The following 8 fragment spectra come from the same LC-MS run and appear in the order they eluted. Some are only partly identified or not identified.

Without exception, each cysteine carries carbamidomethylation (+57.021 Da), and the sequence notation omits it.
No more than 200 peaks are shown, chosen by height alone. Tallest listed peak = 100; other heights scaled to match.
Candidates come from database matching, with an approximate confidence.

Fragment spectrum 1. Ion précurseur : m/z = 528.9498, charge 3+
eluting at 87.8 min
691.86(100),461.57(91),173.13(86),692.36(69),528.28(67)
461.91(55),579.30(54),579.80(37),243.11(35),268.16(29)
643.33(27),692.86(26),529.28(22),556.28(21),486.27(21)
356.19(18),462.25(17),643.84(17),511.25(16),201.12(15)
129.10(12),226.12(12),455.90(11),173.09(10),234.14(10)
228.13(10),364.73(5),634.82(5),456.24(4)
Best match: SLPQADQDNIIGRR at M+2
How sure: fairly confident, 90%
Could also be: none
Share of listed intensity explained: 72%
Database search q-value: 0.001
Annotated peaks: 364.73 is y6++; 486.27 is y8++; 579.30 is y10++; 643.33 is y11++; 691.86 is y12++; 461.57 is y12+++; 201.12 is b2; 634.82 is y11-NH3++; 173.13 is a2; 226.12 is internal-PQ; 228.13 is internal-NI; 461.91 is y12+++ M+1; 462.25 is y12+++ M+2; 579.80 is y10++ M+1; 643.84 is y11++ M+1; 692.36 is y12++ M+1; 692.86 is y12++ M+2

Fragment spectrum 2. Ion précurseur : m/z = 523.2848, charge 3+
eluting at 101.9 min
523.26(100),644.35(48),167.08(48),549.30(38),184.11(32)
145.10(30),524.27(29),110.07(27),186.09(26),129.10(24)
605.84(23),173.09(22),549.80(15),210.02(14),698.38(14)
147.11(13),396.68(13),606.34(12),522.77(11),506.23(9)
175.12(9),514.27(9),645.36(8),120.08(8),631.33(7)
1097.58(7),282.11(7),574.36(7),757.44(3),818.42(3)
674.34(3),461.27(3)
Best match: ATGQLGQ[+0.9840]SHLLSQVK
How sure: fairly confident, 85%
Could also be: none
Share of listed intensity explained: 42%
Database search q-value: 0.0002
Annotated peaks: 147.11 is y1; 461.27 is y4; 574.36 is y5; 1097.58 is y10; 549.30 is y10++; 605.84 is y11++; 698.38 is y13++; 173.09 is b2; 129.10 is y1-H2O; 145.10 is a2; 186.09 is internal-GQ; 110.07 is imm H; 549.80 is y10++ M+1; 606.34 is y11++ M+1

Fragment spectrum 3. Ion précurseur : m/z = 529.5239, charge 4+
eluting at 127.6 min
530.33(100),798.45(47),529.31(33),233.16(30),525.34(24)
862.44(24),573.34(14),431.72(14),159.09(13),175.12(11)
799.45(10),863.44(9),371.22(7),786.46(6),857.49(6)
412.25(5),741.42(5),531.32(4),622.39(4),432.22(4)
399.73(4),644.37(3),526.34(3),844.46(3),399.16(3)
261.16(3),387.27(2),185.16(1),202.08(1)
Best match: KPSVLPWDNNTPADEKFR at M+1
How sure: fairly confident, 90%
Could also be: none
Share of listed intensity explained: 29%
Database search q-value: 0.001
Annotated peaks: 175.12 is y1; 862.44 is y7; 431.72 is y7++; 412.25 is b4; 525.34 is b5; 622.39 is b6; 399.16 is internal-PWD; 159.09 is imm W; 432.22 is y7++ M+1; 526.34 is b5 M+1; 863.44 is y7 M+1

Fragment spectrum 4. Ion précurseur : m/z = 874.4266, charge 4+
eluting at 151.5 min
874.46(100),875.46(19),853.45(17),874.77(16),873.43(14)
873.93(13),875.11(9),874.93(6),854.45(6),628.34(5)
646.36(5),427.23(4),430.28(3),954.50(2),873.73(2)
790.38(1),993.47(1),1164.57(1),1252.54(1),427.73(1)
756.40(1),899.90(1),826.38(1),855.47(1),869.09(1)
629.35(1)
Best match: LVMSSSTTGEGSDITLSGDSSLVQNATPGAPAQNAK at M+3
How sure: tentative, 55%
Could also be: none
Annotated peaks: 628.34 is y6; 756.40 is y8; 853.45 is y9; 427.23 is y9++; 954.50 is y10; 1252.54 is b13; 1164.57 is prec+++; 427.73 is y9++ M+1; 629.35 is y6 M+1; 854.45 is y9 M+1

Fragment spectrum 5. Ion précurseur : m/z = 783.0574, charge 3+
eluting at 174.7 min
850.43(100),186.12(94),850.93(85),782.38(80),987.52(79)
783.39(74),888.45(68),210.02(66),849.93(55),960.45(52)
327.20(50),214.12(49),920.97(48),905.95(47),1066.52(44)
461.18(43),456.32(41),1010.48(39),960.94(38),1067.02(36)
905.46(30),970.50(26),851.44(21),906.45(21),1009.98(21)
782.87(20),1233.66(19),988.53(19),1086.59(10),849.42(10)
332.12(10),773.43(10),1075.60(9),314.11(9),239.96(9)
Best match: NVLVYDDAGDHAGLQAAEFIAR at M+2
How sure: tentative, 60%
Could also be: none
Annotated peaks: 1075.60 is y10; 960.45 is y18++; 1009.98 is y19++; 1066.52 is y20++; 214.12 is b2; 327.20 is b3; 888.45 is y8-NH3; 186.12 is a2; 782.38 is prec+++; 960.94 is y18++ M+1; 1010.48 is y19++ M+1; 1067.02 is y20++ M+1

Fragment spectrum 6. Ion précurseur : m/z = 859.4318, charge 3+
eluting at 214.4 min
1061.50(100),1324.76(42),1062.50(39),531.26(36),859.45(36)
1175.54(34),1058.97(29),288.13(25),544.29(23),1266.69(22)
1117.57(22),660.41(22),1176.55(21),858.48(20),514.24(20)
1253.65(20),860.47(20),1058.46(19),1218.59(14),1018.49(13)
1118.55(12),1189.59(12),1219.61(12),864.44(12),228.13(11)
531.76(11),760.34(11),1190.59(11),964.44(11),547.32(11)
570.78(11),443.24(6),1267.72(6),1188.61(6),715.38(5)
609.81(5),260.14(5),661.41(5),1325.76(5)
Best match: TWLNSSSIGIEIVNPGFTDTPNGR at M+1
How sure: leaning, 75%
Could also be: TWLNSSSIGIEIVNPGFDTTPNGR at M+1 [doubtful, 15%]
Another sequence also explains some of the peaks.
Annotated peaks (top candidate): 443.24 is y4; 544.29 is y5; 964.44 is y9; 1061.50 is y10; 531.26 is y10++; 1175.54 is y11; 288.13 is b2; 1188.61 is b11; 260.14 is a2; 228.13 is internal-LN; 531.76 is y10++ M+1; 1062.50 is y10 M+1; 1176.55 is y11 M+1

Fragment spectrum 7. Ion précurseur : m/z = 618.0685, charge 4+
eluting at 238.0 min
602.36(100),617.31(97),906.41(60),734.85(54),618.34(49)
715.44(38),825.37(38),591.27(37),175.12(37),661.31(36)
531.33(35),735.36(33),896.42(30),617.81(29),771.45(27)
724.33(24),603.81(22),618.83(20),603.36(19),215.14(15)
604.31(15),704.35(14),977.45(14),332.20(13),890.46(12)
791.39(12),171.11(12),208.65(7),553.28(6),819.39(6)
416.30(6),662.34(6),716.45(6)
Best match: GLVMTLGDVLFDTGSADLKNSASR at M+2
How sure: fairly confident, 90%
Could also be: none
Share of listed intensity explained: 26%
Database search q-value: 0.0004
Annotated peaks: 175.12 is y1; 890.46 is y8; 553.28 is y11++; 603.81 is y12++; 661.31 is y13++; 734.85 is y14++; 791.39 is y15++; 171.11 is b2; 604.31 is y12++ M+1; 735.36 is y14++ M+1

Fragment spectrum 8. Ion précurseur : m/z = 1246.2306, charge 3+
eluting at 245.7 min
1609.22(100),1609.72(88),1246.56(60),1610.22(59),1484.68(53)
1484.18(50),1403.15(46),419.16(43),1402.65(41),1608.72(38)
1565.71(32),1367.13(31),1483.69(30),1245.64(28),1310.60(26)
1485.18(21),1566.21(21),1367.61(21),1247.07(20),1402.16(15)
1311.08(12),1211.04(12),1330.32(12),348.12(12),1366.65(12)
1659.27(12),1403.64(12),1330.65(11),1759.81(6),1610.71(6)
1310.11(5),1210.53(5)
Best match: SMEAVSYYAIQASCDLADERGAYETFQ[+0.9840]GSLWSK at M+2
How sure: leaning, 75%
Could also be: SMEAVSYYAIQASCDLADERGAYQTFEGSLWSK at M+3 [doubtful, 5%]; SMEAVSYYAIQASCDLADERGAYETFQGSLWSK at M+3 [doubtful, 5%]
Annotated peaks (top candidate): 1759.81 is y15; 1211.04 is y21++; 1310.60 is y23++; 1367.13 is y24++; 1402.65 is y25++; 1565.71 is y27++; 1609.22 is y28++; 348.12 is b3; 419.16 is b4; 1403.15 is y25++ M+1; 1403.64 is y25++ M+2; 1566.21 is y27++ M+1; 1609.72 is y28++ M+1; 1610.22 is y28++ M+2

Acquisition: Material from Pseudomonas putida KT2440 was analysed. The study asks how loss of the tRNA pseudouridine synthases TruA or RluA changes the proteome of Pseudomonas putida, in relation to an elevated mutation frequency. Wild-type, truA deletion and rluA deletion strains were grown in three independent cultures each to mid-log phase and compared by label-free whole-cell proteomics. Sample conditions: strain: PaW85 (KT2440 isogenic); material: whole cells; genotype: wild type; medium: M9 glucose + casamino acids; time: mid-log phase. Cleaved with trypsin. Spectrometer: LTQ Orbitrap XL.